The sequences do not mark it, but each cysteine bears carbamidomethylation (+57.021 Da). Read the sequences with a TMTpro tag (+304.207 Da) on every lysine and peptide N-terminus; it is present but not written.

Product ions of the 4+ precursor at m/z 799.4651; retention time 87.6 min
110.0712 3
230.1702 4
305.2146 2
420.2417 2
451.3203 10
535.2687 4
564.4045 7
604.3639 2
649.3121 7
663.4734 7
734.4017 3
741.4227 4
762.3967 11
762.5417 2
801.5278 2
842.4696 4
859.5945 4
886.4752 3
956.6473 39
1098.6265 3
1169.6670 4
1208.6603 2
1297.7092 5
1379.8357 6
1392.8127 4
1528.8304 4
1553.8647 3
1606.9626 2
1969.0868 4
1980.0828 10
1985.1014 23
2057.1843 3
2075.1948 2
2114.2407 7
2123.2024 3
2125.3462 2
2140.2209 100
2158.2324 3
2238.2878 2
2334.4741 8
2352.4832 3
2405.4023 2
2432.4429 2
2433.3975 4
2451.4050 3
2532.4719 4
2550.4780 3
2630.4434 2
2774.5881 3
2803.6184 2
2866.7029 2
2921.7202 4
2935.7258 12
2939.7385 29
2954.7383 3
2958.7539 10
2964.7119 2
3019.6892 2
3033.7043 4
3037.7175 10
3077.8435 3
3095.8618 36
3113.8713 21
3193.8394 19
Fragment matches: y1 (451.32), y2 (564.40), y3 (663.47), y4 (762.54), y5 (859.59), y6 (956.65), b1 (420.24), b2 (535.27), b3 (649.31), b4 (762.40), b11 (1528.83), y14-H3PO4 (2125.35), b15-H3PO4 (2238.29), a4 (734.40), tag ion (305.21)
Peptide call: DDNLPLTEAVRPKT[Phospho]PPVVIK 0.95
Molecular formula: C123[13C]21H244N29[15N]6O42P | Calculated monoisotopic mass: 3193.8297 Da | Bonds covered: 11 of 19 | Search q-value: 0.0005 | Protein match: Synapse-associated protein 1 (Syap1, A6K2N4) | Position in protein: 244-263 | Organism: Rattus norvegicus | Measured neutral mass: 3193.831 Da | Order not shown by the fragments: P5-R11, P12-T14

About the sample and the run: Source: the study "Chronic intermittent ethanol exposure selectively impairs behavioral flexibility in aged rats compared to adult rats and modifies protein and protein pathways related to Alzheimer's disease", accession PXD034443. The analysed material came from Rattus norvegicus. Experimental condition: material: hippocampus; time: young adult (8 weeks old at start); tmt mix: ethanol gavage and water gavage rats; fraction: 2. Protease: trypsin. Data acquired on Q Exactive HF.